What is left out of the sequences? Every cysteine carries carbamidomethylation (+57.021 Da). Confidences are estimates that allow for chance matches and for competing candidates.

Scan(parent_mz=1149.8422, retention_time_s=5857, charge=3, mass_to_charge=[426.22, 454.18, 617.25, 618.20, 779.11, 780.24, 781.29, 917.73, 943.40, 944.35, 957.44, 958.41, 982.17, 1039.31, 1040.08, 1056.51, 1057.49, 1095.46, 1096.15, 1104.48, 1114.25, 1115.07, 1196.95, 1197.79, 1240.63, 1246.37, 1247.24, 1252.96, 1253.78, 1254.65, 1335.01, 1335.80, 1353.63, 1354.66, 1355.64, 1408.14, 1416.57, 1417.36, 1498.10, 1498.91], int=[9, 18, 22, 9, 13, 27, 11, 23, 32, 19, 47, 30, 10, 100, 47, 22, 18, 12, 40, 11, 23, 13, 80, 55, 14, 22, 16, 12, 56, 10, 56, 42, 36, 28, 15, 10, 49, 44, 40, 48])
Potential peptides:
- (pyro)-QENVYYYITTLNENYHM(ox)PAM(ox)PEGAEEGIR	90%
Modifications: cyclisation to pyroglutamate on the N-terminus, oxidation on M17 and oxidation on M20 | Explained intensity: 62% | Bond coverage: 12 of 28 | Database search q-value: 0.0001 | From protein: Pyruvate dehydrogenase E1 component (aceE, P0AFG9) | Observed mass: 3446.505 Da
Fragment annotation: a4 = 426.22, b4 = 454.18, b5 = 617.25, b5 iso1 = 618.20, y14 2+ = 779.11, b6 = 780.24, b6 iso1 = 781.29, y16 2+ = 917.73, b7 = 943.40, b7 iso1 = 944.35, y9 = 957.44, y9 iso1 = 958.41, y17 2+ = 982.17, y18 2+ = 1039.31, b8 = 1056.51, b8 iso1 = 1057.49, y19 2+ = 1095.46, y10 = 1104.48, y21 2+ = 1196.95, b10-H2O = 1240.63, b20 2+ = 1246.37, y22 2+ = 1252.96, y23 2+ = 1335.01, b11-H2O = 1353.63, y24 2+ = 1416.57, y25 2+ = 1498.10

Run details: Source species: Escherichia coli. Enzyme: trypsin. The peptide ions were fragmented by CID. Low-resolution MS/MS; allow 0.5 m/z on fragment masses.